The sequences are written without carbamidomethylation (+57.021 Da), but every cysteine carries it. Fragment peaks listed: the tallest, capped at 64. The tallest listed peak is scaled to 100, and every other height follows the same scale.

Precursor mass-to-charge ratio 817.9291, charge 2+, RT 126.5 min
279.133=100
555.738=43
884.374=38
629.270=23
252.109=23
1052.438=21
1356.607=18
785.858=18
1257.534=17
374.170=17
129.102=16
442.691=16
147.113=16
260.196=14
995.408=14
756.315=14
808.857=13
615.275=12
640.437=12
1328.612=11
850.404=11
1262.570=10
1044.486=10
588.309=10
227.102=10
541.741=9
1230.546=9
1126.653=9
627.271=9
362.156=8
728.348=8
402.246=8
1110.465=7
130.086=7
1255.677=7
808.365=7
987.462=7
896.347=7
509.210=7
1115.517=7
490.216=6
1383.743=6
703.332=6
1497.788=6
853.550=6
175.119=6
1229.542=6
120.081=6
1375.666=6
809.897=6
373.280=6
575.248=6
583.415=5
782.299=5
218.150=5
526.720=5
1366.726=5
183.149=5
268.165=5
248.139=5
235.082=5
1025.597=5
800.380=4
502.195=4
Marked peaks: y1 +K 147.113; y2 +I 260.196; y3 +I 373.280; y5 +PL 583.415; y6 +G 640.437; y8 +NV 853.550; y10 +GD 1025.597; y11 +T 1126.653; y12 +E 1255.677; y13 +Q 1383.743; y14 +N 1497.788; b2 +HN 252.109; b4 +QE 509.210; b7 +TGD 782.299; b8 +N 896.347; b9 +V 995.408; b10 +G 1052.438; b10^2+ 526.720; b11^2+ +P 575.248; b12 +L 1262.570; b13 +I 1375.666; y1-18 129.102; y1-17 130.086; y13-17 1366.726; b2-17 235.082; b3-18 362.156; internal GPL 268.165
Leading candidate: HNQETGDNVGPLIIK
P(correct): 0.99
PTMs: none
Precursor mass error: +0.8 ppm
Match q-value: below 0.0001
From protein: CDGSH iron sulfur domain 1 (cisd1, Q6PGY7)
Location: 89-103

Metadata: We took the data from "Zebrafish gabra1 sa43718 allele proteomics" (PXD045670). The sample material stems from Danio rerio. The sample: material: whole brain homogenate. Protein cleavage by trypsin. The data come from Q Exactive.